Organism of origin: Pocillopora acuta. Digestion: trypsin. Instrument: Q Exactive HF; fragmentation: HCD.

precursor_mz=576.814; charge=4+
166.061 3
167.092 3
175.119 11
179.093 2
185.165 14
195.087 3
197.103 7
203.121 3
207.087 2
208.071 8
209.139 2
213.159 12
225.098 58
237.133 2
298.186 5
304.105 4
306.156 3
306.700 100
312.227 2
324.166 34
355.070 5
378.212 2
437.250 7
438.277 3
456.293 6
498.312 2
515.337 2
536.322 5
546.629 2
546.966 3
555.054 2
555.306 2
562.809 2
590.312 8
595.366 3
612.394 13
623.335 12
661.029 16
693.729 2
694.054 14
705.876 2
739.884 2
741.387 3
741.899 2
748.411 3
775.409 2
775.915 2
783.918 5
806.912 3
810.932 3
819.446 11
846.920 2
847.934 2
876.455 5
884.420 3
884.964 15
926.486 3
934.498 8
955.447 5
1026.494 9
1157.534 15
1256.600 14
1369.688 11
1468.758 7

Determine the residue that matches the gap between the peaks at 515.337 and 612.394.
The distance between the peaks is 97.057, which fits the residue mass of proline (P), 97.053.

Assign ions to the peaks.
mz,ion
175.119,y1
515.337,y4
612.394,y5
306.700,y5^2
562.809,y10^2
748.411,y13^2
783.918,y14^2
819.446,y15^2
546.629,y15^3
884.964,y16^2
590.312,y16^3
934.498,y17^2
623.335,y17^3
661.029,y18^3
694.054,y19^3
555.054,y20^4
225.098,b2
324.166,b3
437.250,b4
536.322,b5
739.884,b14^2
846.920,b16^2
498.312,y4-NH3
595.366,y5-NH3
298.186,y5-NH3^2
775.409,y14-NH3^2
810.932,y15-NH3^2
876.455,y16-NH3^2
207.087,b2-H2O
306.156,b3-H2O
197.103,a2
185.165,int. VI-CO
209.139,int. HV-CO
213.159,int. VI
237.133,int. HV
312.227,int. VIV
546.966,y15^3 iso1
555.306,y20^4 iso1
775.915,y14-NH3^2 iso1

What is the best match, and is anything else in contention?
SHVIVMAATNRPNSVDPALRR (0.99)